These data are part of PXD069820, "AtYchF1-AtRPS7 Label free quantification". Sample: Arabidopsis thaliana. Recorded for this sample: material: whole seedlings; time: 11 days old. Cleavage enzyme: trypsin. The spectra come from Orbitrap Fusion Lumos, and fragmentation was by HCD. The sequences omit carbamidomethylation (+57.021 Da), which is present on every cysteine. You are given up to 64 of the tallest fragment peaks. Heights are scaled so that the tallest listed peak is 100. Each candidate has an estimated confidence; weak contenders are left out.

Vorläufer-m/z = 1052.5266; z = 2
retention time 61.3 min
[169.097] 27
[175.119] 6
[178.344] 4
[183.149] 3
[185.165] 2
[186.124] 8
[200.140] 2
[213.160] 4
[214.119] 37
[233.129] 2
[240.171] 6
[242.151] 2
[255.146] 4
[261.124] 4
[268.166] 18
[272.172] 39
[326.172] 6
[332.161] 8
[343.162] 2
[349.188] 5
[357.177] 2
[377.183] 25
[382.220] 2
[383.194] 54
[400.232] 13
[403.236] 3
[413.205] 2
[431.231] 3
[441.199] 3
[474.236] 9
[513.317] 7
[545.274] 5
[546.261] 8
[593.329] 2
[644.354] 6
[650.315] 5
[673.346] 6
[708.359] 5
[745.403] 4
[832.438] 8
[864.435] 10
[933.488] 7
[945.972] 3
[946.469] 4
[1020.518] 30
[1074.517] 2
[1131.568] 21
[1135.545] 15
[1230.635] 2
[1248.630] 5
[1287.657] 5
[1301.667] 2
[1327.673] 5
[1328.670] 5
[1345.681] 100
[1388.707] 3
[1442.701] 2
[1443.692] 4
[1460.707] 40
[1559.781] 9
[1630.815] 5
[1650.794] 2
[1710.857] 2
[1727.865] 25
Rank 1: (carb)-GIYPAVDPLDSTSTMLQPR
ID confidence: high
Calculated mass: 2103.0307 Da
Explained intensity: 87%
Cleavages seen: 16 of 18
Protein: ATP synthase subunit beta, chloroplastic (atpB, P19366)
Position in protein: 360-378
Precursor neutral mass: 2103.039 Da
Residues whose order the peaks leave open: G1-I2, V6-D7
Ions assigned: 169.097 (internal PA) | 175.119 (y1) | 186.124 (a2) | 214.119 (b2) | 233.129 (internal YP-28) | 242.151 (internal LQ) | 255.146 (y2-17) | 261.124 (internal YP) | 268.166 (internal PAV) | 272.172 (y2) | 326.172 (internal DPL) | 332.161 (internal YPA) | 349.188 (a3) | 377.183 (b3) | 382.220 (y3-18) | 383.194 (internal PAVD) | 400.232 (y3) | 413.205 (internal PLDS) | 431.231 (internal YPAV) | 441.199 (internal DPLD) | 474.236 (b4) | 513.317 (y4) | 545.274 (b5) | 593.329 (internal PAVDPL) | 644.354 (y5) | 673.346 (y12^2+) | 745.403 (y6) | 832.438 (y7) | 864.435 (y16^2+) | 933.488 (y8) | 945.972 (y17^2+) | 946.469 (y17^2+ isotope) | 1020.518 (y9) | 1135.545 (y10) | 1248.630 (y11) | 1327.673 (y12-18) | 1328.670 (y12-18 isotope) | 1345.681 (y12) | 1443.692 (y13-17) | 1460.707 (b14) | 1559.781 (y14) | 1630.815 (y15) | 1710.857 (y16-17) | 1727.865 (y16)